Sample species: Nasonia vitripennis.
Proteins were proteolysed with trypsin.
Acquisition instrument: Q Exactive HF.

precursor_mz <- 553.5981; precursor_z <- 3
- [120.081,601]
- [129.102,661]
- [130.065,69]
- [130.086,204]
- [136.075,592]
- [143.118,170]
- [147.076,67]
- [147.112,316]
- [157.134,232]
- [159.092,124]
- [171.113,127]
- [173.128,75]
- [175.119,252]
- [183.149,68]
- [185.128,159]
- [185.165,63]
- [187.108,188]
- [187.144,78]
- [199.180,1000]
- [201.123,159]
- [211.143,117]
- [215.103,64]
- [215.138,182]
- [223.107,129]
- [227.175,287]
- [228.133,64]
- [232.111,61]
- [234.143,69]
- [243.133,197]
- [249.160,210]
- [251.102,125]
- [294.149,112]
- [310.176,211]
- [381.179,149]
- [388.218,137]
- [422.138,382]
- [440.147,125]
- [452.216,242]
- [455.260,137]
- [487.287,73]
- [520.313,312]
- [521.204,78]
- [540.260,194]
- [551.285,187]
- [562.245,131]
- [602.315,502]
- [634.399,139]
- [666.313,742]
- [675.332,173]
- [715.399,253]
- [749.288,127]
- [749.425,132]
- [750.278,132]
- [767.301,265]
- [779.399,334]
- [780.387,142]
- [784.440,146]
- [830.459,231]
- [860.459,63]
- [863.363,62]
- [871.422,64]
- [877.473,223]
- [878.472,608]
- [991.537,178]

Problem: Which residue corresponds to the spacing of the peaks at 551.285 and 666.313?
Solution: Measured gap 115.028 versus residue mass 115.027: a match to aspartate (D).

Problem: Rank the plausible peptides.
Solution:
1) EYM(+15.99)VNNLIDVASM(+15.99)K 0.99

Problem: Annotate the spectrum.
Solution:
- 147.112: y1
- 294.149: y2
- 381.179: y3
- 452.216: y4
- 551.285: y5
- 666.313: y6
- 779.399: y7
- 440.147: b3
- 767.301: b6
- 129.102: y1-H2O
- 130.086: y1-NH3
- 388.218: y4-CH4SO
- 487.287: y5-CH4SO
- 602.315: y6-CH4SO
- 715.399: y7-CH4SO
- 422.138: b3-H2O
- 521.204: b4-H2O
- 749.288: b6-H2O
- 750.278: b6-NH3
- 863.363: b7-NH3
- 455.260: internal NNLI
- 136.075: imm Y

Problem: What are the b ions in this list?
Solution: b3 and b6.